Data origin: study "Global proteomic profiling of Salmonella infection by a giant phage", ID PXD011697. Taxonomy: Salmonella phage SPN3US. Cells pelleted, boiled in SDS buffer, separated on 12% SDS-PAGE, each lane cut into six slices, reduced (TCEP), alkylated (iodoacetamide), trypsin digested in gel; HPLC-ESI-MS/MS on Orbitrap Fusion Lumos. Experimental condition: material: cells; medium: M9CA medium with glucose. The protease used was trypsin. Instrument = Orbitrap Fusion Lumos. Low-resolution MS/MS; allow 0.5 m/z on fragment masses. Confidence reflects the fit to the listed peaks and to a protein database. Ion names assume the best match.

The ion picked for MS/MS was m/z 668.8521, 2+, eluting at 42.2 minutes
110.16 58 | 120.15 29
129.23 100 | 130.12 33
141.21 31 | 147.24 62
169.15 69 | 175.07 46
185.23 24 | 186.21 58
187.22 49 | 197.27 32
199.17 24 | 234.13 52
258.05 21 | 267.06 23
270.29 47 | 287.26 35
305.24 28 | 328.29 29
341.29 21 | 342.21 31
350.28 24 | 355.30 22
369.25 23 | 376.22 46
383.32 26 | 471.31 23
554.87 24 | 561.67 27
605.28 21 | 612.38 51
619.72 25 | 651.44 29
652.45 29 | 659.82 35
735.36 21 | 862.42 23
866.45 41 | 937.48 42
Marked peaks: 147.24: y1, 234.13: y2, 305.24: y3, 376.22: y4, 735.36: y7, 866.45: y8, 937.48: y9, 612.38: y11++, 471.31: b4, 862.42: b7, 129.23: y1-H2O, 383.32: b3-NH3, 659.82: p-H2O++
Possible peptides:
#1 ITK[Carbamidomethyl]AMEMVAASK	90%
PTMs: carbamidomethylation on K3
Molecular formula: C56H101N15O18S2
Explained intensity: 38%
Cleavages seen: 9 of 11
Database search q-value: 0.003
Residues the ladder does not order: T2-K3, E6-M7